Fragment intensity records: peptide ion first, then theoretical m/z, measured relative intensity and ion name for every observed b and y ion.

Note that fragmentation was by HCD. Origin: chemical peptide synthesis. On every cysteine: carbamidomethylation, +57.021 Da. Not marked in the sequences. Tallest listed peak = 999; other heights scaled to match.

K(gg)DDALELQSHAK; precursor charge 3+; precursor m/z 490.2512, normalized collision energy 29
147.113 420 y1
218.150 330 y2
221.624 40 y4++
342.195 240 y6++
355.209 260 y3
358.172 220 b2
406.717 40 y7++
442.241 929 y4
473.199 190 b3
544.236 859 b4
556.291 100 y10++
570.299 999 y5
613.804 100 y11++
657.320 589 b5
683.383 929 y6
786.363 450 b6
812.426 519 y7
925.510 70 y8

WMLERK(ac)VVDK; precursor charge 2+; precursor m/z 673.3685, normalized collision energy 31
147.113 929 y1
262.140 999 y2
318.127 290 b2
361.208 320 y3
514.809 170 y8++
580.329 460 y9++
716.355 100 b5
786.483 120 y6
886.460 110 b6
915.526 160 y7
985.529 609 b7
1028.610 569 y8
1084.597 929 b8
1159.650 460 y9
1199.624 999 b9

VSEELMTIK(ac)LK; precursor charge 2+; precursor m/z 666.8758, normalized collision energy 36
147.113 160 y1
187.108 320 b2
260.197 220 y2
316.150 100 b3
430.302 999 y3
445.193 150 b4
543.386 410 y4
558.277 30 b5
644.434 839 y5
775.475 969 y6
888.559 549 y7
1017.601 300 y8
1146.644 130 y9
1233.676 190 y10

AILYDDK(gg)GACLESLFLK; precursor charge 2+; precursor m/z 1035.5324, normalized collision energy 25
147.113 70 y1
185.128 200 b2
260.197 150 y2
298.213 350 b3
407.265 220 y3
461.276 100 b4
520.349 80 y4
576.303 60 b5
607.381 220 y5
690.371 90 y11++
691.330 90 b6
736.424 160 y6
747.885 90 y12++
805.398 200 y13++
832.403 20 b14++
849.508 120 y7
886.930 869 y14++
905.938 50 b15++
933.468 270 b7
943.472 999 y15++
962.480 50 b16++
990.489 60 b8
1000.014 40 y16++
1009.539 290 y8
1061.526 140 b9
1080.576 200 y9
1137.597 809 y10
1221.557 50 b10
1334.641 70 b11
1379.735 190 y11
1463.683 90 b12
1494.762 170 y12
1550.716 20 b13
1609.789 270 y13
1663.800 50 b14
1772.852 120 y14
1810.868 40 b15
1885.936 30 y15

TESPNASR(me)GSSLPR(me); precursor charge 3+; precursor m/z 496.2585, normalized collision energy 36
189.135 50 y1
231.098 260 b2
286.187 30 y2
318.130 30 b3
444.257 60 y8++
479.775 140 y9++
486.303 20 y4
536.797 290 y10++
573.336 10 y5
585.323 629 y11++
628.839 999 y12++
630.357 100 y6
693.360 110 y13++

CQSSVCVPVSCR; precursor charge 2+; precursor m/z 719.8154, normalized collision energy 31
175.119 40 y1
289.096 390 b2
335.150 30 y2
376.129 170 b3
422.182 100 y3
463.161 40 b4
521.250 30 y4
562.229 30 b5
618.303 999 y5
717.371 190 y6
722.260 20 b6
821.328 10 b7
877.402 679 y7
976.470 230 y8
1063.502 300 y9
1150.534 689 y10

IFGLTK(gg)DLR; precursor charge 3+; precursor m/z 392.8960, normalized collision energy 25
175.119 160 y1
261.160 260 b2
288.203 999 y2
318.181 170 b3
323.188 50 y4++
373.711 410 y5++
403.230 390 y3
430.253 539 y6++
431.265 40 b4
458.764 380 y7++
532.298 679 y8++
645.368 310 y4
746.416 739 y5
859.500 130 y6
916.521 190 y7

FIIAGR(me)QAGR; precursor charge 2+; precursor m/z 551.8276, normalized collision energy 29
175.119 420 y1
261.160 999 b2
374.244 270 b3
421.751 110 y8++
431.236 100 y4
672.419 60 b6
729.411 90 y7
842.495 110 y8
928.536 420 b9

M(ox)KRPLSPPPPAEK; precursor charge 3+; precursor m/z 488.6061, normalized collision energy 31
147.113 304 y1
276.155 76 y2
319.679 185 y6++
365.207 195 b6++
368.205 879 y7++
413.734 510 b7++
432.239 43 b3
444.245 206 y4
462.260 261 b8++
510.787 109 b9++
541.298 749 y5
594.840 185 y11++
638.351 999 y6
642.376 76 b5
658.888 54 y12++
659.353 119 b12++
729.408 337 b6
735.404 380 y7

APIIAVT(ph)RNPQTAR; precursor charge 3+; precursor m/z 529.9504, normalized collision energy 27
169.097 340 b2
175.119 50 y1
282.181 270 b3
286.661 140 y5++
347.204 30 y3
395.265 140 b4
421.733 80 y7++
466.302 50 b5
475.262 30 y4
508.768 50 b9++
561.774 50 y9++
565.371 20 b6
572.315 160 y5
597.293 619 y10++
653.835 999 y11++
686.358 50 y6
710.377 839 y12++
758.903 100 y13++
1016.529 30 b9